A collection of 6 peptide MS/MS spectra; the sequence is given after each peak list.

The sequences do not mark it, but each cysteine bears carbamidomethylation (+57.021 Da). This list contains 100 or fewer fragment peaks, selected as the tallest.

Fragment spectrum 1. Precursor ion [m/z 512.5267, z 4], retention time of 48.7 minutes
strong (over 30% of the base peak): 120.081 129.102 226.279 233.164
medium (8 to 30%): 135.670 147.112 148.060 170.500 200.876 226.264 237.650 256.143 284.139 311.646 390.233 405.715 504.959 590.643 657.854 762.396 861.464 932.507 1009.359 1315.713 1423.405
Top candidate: FLQDTKPWVAVKEDKDK
Reliability: 90%
Chemical formula: C94H147N23O28; Protein match: methionine--tRNA ligase (CHLRE_02g087950v5, A0A2K3E124); Observed mass: 2046.078 Da; Residues whose order the peaks leave open: F1-K6, P7-V9, K12-D14, K15-D16
Marked peaks:
y1 147.11
y3 390.23
y6 762.40
y7 861.46
y8 932.51
y11 2+ 657.85
y1-H2O 129.10
a2 233.16
internal PW-CO 256.14
internal PW 284.14
immonium F 120.08

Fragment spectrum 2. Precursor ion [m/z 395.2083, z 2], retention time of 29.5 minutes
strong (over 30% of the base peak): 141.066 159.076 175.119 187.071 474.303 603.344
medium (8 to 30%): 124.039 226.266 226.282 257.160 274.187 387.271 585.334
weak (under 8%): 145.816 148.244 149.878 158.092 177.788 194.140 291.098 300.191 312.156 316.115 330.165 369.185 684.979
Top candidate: GEESLVR
Reliability: 99%
Chemical formula: C32H56N10O13; Protein match: UDP-3-O-acyl-N-acetylglucosamine deacetylase (CHLRE_16g653350v5, A0A2K3CSZ9); Observed mass: 788.402 Da; Residues whose order the peaks leave open: G1-E2
Marked peaks:
y1 175.12
y2 274.19
y3 387.27
y4 474.30
y5 603.34
b2 187.07
b3 316.12
y1-NH3 158.09
y2-NH3 257.16
y5-H2O 585.33
a2 159.08
internal SLV 300.19
internal ESL-H2O 312.16
internal ESL 330.17

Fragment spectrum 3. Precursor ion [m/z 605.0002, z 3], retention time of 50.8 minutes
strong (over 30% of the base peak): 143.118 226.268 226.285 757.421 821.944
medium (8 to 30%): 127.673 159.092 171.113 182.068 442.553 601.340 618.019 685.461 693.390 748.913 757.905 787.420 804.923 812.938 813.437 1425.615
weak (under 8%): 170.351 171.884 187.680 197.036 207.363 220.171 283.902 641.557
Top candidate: AVEQVRPVFWSNRPK
Reliability: 90%
Chemical formula: C83H129N25O21; Protein match: methylenetetrahydrofolate reductase (NADH) (CHLRE_10g433600v5, A0A2K3DA10); Observed mass: 1811.979 Da; Residues whose order the peaks leave open: A1-V2, V5-F9, S11-K15
Marked peaks:
y5 601.34
y6 787.42
y11 2+ 693.39
y12 2+ 757.42
y13 2+ 821.94
b2 171.11
y12-NH3 2+ 748.91
y13-H2O 2+ 812.94
y13-NH3 2+ 813.44
a2 143.12
immonium W 159.09

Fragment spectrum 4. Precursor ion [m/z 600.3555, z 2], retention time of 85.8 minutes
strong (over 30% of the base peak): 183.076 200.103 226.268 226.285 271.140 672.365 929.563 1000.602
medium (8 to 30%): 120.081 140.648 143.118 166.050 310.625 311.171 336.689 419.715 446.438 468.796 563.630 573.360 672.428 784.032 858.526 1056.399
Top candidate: AQAASVVAELLK
Reliability: 90%
Chemical formula: C53H94N14O17; Protein match: Uncharacterized protein (CHLRE_02g081250v5, A0A2K3E0L8); Observed mass: 1198.696 Da; Residues whose order the peaks leave open: A1-Q2, S5-V6, A8-K12
Marked peaks:
y5 573.36
y6 672.43
y8 858.53
y9 929.56
y10 1000.60
b2 200.10
b3 271.14
b2-NH3 183.08

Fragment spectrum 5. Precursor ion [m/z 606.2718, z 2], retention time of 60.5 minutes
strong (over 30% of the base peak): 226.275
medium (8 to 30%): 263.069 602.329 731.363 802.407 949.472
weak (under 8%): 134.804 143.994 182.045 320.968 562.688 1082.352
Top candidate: DM[Oxidation]FAEVGGVDR
Reliability: 90%
Chemical formula: C50H78N14O19S; Protein match: Gbp1p (GBP1, Q39568); Observed mass: 1210.529 Da; Residues whose order the peaks leave open: D1-M2, V6-R11
Marked peaks:
y6 602.33
y7 731.36
y8 802.41
y9 949.47
b2 263.07

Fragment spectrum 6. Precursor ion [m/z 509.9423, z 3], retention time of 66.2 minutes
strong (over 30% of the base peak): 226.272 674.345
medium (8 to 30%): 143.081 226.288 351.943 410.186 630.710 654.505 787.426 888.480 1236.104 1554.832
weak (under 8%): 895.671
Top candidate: AAIANAQTLEEIQR
Reliability: 90%
Chemical formula: C64H110N20O23; Protein match: U2A'/phosphoprotein 32 family A C-terminal domain-containing protein (CHLRE_16g679600v5, A0A2K3CV63); Observed mass: 1526.805 Da; Residues whose order the peaks leave open: I3-Q7, E10-R14
Marked peaks:
y5 674.35
y6 787.43
y7 888.48
b2 143.08

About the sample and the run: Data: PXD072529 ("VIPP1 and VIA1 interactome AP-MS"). The study's record names Synechocystis sp. PCC 6803 and Chlamydomonas reinhardtii. The study identifies interaction partners of the chloroplast protein VIA1 and the thylakoid remodelling factor VIPP1, using FLAG and anti-VIPP1 co-immunoprecipitation with mass spectrometry in Chlamydomonas reinhardtii under standard and high light, in wild type and via1 backgrounds, with bead-only or untagged controls. A FLAG IP of a tagged VIA1 ortholog in Synechocystis sp. PCC 6803 tests conservation. Protease for the digest: trypsin. Fragmentation by HCD.